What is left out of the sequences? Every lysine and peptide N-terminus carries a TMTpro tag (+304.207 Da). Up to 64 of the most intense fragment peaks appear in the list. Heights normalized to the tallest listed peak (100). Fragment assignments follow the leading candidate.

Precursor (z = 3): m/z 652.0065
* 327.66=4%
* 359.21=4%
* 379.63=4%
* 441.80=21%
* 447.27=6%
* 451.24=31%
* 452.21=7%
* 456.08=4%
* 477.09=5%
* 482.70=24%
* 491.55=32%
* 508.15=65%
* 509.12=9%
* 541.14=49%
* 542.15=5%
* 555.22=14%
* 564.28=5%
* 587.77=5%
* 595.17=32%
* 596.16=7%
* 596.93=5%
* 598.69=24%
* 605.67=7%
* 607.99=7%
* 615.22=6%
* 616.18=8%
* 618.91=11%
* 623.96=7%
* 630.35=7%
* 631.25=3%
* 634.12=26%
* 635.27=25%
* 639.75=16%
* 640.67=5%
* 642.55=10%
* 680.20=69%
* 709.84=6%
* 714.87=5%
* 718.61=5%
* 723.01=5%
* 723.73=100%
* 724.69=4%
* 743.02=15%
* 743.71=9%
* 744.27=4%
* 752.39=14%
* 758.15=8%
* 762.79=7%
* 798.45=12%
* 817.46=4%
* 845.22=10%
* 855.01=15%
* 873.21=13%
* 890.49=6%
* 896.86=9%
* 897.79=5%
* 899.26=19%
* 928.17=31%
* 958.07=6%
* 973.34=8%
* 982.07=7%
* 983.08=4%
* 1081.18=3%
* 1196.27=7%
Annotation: 451.24 = y1 +K, 508.15 = y2 +G, 595.17 = y3 +S, 758.15 = y4 +Y, 379.63 = y4^2, 873.21 = y5 +D, 456.08 = b6^2, 491.55 = b7^2 +A, 541.14 = b8^2 +V, 1196.27 = b9 +D, 598.69 = b9^2, 680.20 = b10^2 +Y, 723.73 = b11^2 +S, 752.39 = b12^2 +G, 482.70 = b7-H2O^2, 452.21 = y1 isotope, 509.12 = y2 isotope, 596.16 = y3 isotope
Plausible peptides:
1) N[+0.9840]AGDFTAVDYSGK | probable
Modified residues: deamidation on N1 | Formula: C74[13C]14H134N16[15N]4O29 | Monoisotopic mass: 1952.9977 Da | Precursor error: +0.0 ppm | Intensity explained: 55% | Bond coverage: 7 of 12

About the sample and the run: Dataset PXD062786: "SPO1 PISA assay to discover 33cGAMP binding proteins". Species of origin: Bacillus phage SPO1. Recorded for this sample: material: phage-infected cell lysate; extract: soluble protein after heat treatment (PISA); multiplexed conditions: buffer control, 3′3′-cGAMP 200 µM, 3′3′-cGG 200 µM; heat gradient 48–58 °C. Digestion enzyme: trypsin. Measured on Orbitrap Eclipse (CID). Fragment m/z values are accurate only to about 0.5.